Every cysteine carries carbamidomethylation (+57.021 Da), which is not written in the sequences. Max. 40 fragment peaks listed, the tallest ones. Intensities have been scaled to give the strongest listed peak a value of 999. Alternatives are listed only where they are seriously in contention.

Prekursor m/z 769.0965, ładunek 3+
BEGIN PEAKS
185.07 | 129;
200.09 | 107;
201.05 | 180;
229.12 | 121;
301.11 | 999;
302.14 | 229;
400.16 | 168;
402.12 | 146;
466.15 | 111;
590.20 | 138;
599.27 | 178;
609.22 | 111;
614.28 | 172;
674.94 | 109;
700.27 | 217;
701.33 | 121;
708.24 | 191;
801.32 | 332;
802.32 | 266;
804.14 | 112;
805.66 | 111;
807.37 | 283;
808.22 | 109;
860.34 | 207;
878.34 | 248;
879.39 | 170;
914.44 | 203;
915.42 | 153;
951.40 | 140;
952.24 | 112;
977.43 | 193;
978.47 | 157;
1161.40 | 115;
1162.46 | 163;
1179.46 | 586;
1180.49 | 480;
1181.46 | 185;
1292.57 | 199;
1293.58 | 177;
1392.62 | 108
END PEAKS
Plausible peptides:
* EVLTQHVAVSDIVITTAQVPGK (prob. 99%)
PTMs: none
Molecular formula: C102H173N27O33
Monoisotopic mass: 2304.2689 Da
Taxon: Trichodesmium erythraeum
Order taken from the database: E1-V2, L3-H6, S10-D11, A17-Q18, P20-K22
Assignments:
BEGIN PEAKS
185.07 | 129 unassigned;
200.09 | 107 unassigned;
201.05 | 180 a2;
229.12 | 121 b2;
301.11 | 999 y3;
302.14 | 229 unassigned;
400.16 | 168 y4;
402.12 | 146 unassigned;
466.15 | 111 unassigned;
590.20 | 138 b11^2+;
599.27 | 178 y6;
609.22 | 111 unassigned;
614.28 | 172 unassigned;
674.94 | 109 unassigned;
700.27 | 217 y7;
701.33 | 121 y7 M+1;
708.24 | 191 b6;
801.32 | 332 y8;
802.32 | 266 unassigned;
804.14 | 112 unassigned;
805.66 | 111 unassigned;
807.37 | 283 b7;
808.22 | 109 b7 M+1;
860.34 | 207 b8-H2O;
878.34 | 248 b8;
879.39 | 170 b8 M+1;
914.44 | 203 y9;
915.42 | 153 y9 M+1;
951.40 | 140 unassigned;
952.24 | 112 unassigned;
977.43 | 193 b9;
978.47 | 157 unassigned;
1161.40 | 115 unassigned;
1162.46 | 163 b11-NH3;
1179.46 | 586 b11;
1180.49 | 480 b11 M+1;
1181.46 | 185 unassigned;
1292.57 | 199 b12;
1293.58 | 177 b12 M+1;
1392.62 | 108 unassigned
END PEAKS

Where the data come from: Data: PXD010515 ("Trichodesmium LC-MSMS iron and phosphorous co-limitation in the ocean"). Derived from Trichodesmium erythraeum IMS101. Conditions of this sample: strain: IMS101. The peptides come from proteins digested with trypsin. Mass spectrometer: Orbitrap Fusion. Fragment m/z values are accurate only to about 0.5.